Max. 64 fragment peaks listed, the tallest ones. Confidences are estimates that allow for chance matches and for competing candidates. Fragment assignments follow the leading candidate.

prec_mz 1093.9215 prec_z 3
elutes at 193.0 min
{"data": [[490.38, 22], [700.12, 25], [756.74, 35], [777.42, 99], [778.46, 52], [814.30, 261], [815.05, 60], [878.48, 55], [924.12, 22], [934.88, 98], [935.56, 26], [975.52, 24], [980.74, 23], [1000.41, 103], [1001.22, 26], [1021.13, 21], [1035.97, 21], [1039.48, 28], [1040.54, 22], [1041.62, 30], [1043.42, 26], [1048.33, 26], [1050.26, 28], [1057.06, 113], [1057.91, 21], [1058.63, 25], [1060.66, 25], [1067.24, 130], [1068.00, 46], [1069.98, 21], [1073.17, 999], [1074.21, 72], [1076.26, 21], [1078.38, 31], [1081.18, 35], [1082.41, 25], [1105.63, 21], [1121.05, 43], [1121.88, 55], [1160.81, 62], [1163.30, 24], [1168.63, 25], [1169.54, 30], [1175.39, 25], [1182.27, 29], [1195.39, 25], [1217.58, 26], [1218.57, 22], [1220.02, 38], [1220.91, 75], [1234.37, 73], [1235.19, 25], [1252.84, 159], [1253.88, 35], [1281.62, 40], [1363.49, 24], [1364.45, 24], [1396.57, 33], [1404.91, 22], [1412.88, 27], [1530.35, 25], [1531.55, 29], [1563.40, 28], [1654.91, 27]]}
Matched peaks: 490.38 y2 +NK(tmt), 777.42 y5 +GTE, 1039.48 y7 +M(ox)D, 1168.63 y8 +E, 1281.62 y9 +I, 1041.62 b7, 814.30 b10++ +K(tmt)ID, 934.88 b12++ +QL, 1000.41 b13++ +M, 1057.06 b14++ +I, 778.46 y5 isotope, 1040.54 y7 isotope
Rank 1: (tmt)-LNVVEQEK(tmt)IDQLMIEM(ox)DGTENK(tmt) (prob. 98%)
Mods: a TMT 6/10/11-plex tag on the N-terminus, a TMT 6/10/11-plex tag on K8, oxidation on M16 and a TMT 6/10/11-plex tag on K22 | Calculated mass: 3278.7347 Da | Mass error: +2.4 ppm | Bonds covered: 8 of 21 | Observed mass: 3278.743 Da | Order taken from the database: L1-E7, K8-D10, Q11-L12, M16-D17, G18-E20, N21-K22

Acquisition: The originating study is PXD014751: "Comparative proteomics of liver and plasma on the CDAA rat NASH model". Biological source: Rattus norvegicus. The sample: strain: Han Wistar (RjHan:WI); time: 12 weeks on diet; diet: CDAA and CSAA animals mixed in one TMT plex. Cleaved with trypsin. Spectra from Orbitrap Fusion Lumos, fragmentation method CID. Fragments were measured at unit resolution, so match them within 0.5 m/z.